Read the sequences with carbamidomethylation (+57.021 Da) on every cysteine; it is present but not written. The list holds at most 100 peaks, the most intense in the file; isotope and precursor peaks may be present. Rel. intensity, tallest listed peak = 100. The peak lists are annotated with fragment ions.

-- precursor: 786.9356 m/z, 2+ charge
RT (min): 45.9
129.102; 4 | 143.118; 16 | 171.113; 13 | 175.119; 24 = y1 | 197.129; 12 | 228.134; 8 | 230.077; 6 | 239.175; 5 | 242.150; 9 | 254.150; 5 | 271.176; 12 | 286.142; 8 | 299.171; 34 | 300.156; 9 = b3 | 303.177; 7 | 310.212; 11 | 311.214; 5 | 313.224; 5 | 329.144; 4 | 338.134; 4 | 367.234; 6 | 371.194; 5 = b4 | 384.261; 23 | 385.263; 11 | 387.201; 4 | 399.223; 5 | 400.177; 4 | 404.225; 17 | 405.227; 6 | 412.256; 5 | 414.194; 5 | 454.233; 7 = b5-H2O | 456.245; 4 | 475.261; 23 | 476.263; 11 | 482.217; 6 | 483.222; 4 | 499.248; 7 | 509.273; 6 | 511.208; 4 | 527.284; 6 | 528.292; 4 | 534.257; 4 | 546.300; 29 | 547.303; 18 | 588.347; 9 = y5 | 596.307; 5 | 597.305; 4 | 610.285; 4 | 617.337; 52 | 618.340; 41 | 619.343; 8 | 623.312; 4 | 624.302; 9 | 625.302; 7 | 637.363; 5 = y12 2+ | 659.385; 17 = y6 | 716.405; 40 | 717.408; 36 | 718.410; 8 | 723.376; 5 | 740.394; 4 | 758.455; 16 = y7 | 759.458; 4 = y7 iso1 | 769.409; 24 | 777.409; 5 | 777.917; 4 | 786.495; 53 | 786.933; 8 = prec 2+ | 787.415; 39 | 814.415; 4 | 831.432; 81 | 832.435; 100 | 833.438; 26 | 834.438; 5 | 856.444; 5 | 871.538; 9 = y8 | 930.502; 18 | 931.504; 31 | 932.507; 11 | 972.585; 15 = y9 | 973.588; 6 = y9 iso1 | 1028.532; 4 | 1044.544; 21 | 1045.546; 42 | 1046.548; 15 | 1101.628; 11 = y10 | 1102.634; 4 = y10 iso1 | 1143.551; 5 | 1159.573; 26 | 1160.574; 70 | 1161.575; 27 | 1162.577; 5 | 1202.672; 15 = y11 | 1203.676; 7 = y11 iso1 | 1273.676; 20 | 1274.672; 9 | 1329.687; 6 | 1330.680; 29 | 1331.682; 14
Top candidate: ADIATETLVAGLKDR
Confidence in the match: 0.85
Also possible: anything else [0.15]
Modified residues: none
Molecular formula: C67H117N19O24
Monoisotopic mass: 1571.8519 Da
Share of listed intensity explained: 12%
Protein: Uroporphyrin-III C-methyltransferase (hemD, Q0RS15)
Location: 470-484
Order not shown by the fragments: A1-I3, G11-D14
Looks chimeric with: AGIGLDNVDVAAATQR (2+, m/z 785.91): b3 242.150, b4 299.171, y2 303.177, y3 404.225, b5 412.256, y4 475.261, b6 527.284, y5 546.300, y6 617.337, y7 716.405, b8 740.394, y8 831.432, y9 930.502, y10 1044.544, y11 1159.573

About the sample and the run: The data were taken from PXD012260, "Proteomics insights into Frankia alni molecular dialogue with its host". Source organism: Frankia alni ACN14a. Sample details: strain: ACN14a. Proteolytic enzyme: trypsin. Instrument of acquisition: Q Exactive.